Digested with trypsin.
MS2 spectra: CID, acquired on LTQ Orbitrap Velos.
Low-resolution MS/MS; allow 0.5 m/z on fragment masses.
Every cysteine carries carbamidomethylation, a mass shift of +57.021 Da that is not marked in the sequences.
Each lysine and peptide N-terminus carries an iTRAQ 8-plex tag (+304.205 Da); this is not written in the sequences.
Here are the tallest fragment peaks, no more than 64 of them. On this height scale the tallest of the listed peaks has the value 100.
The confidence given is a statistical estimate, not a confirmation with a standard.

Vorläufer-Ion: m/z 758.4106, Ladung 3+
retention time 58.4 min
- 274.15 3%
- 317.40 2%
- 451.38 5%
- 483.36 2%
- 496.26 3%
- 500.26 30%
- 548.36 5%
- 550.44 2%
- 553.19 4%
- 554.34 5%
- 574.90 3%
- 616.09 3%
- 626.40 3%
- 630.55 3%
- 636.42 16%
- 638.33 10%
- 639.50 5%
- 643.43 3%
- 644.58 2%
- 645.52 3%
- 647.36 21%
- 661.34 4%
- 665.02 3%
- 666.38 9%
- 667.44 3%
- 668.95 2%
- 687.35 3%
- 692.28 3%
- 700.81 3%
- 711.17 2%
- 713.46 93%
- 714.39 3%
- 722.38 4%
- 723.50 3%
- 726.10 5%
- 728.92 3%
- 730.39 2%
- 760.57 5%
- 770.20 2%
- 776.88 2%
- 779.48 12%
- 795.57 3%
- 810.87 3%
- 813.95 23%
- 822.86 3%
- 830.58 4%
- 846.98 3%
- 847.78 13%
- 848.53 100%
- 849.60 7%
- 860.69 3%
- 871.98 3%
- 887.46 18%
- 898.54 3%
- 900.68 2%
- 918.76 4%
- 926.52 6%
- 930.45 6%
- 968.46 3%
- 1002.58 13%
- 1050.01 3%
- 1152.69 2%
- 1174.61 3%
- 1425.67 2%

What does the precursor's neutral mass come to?
2272.210 Da; that is (m/z − 1.00728) times 3.

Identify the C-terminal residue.
R, arginine.

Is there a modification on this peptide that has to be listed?
Yes, oxidation on M10.

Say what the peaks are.
y2 at 274.15 | y4 at 500.26 | y5 at 647.36 | y6 at 760.57 | y10 at 1174.61 | y11^2 at 636.42 | y12^2 at 665.02 | y13^2 at 713.46 | b5 at 848.53 | b7 at 1002.58 | b13^2 at 813.95 | b14^2 at 887.46 | b5-H2O at 830.58 | b5 M+1 at 849.60

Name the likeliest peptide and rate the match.
* TLDDVPGPPM(ox)GILFPEVR 0.99